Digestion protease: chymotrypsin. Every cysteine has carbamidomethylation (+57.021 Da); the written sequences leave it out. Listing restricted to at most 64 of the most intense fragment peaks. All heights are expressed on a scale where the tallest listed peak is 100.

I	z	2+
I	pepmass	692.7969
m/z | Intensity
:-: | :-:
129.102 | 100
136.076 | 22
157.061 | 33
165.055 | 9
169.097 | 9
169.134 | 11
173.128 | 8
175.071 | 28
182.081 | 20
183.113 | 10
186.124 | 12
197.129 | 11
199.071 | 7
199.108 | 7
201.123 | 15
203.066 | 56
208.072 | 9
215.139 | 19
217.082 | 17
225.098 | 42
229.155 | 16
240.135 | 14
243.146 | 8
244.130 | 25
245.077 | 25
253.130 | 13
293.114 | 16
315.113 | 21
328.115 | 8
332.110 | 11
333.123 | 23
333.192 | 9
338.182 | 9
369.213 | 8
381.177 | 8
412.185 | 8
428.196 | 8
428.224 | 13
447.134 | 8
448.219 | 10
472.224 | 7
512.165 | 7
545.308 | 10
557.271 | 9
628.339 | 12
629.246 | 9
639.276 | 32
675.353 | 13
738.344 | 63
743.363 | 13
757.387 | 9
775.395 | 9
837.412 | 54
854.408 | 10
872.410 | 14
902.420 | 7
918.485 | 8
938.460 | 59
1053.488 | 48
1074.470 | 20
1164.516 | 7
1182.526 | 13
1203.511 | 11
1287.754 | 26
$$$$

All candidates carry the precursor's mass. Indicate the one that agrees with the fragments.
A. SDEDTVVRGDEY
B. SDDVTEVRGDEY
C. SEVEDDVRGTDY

Candidate A, SDEDTVVRGDEY. Matches among the b and y ions: 13 for A, 8 for B and 3 for C.

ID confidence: secure
Assigned peaks:
mz,ion
136.076,immonium Y
173.128,int TV-CO
175.071,a2
182.081,y1
183.113,int TV-H2O
199.071,int DT-H2O
201.123,int TV
203.066,b2
217.082,int DT
245.077,int DE
293.114,y2-H2O
332.110,b3
428.224,int VRGD
447.134,b4
629.246,b6-H2O
639.276,y5
738.344,y6
837.412,y7
902.420,b8
938.460,y8
1053.488,y9
1074.470,b10
1164.516,y10-H2O
1182.526,y10
1203.511,b11